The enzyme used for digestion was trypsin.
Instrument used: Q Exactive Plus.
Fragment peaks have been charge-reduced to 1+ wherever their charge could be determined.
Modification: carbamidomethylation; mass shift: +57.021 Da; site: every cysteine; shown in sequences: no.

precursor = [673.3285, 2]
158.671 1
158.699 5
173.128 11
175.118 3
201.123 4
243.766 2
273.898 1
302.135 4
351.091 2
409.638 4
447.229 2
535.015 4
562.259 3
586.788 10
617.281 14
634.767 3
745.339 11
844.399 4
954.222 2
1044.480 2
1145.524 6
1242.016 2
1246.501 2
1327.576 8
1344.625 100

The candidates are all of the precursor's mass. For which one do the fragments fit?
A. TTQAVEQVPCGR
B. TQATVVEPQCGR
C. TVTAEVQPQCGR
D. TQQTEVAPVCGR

The answer is C.

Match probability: 0.99
Ions assigned:
a2: 173.13
y1: 175.12
b2: 201.12
int. TAE: 302.14
y5: 617.28
y6: 745.34
y7: 844.40
y9: 1044.48
y10: 1145.52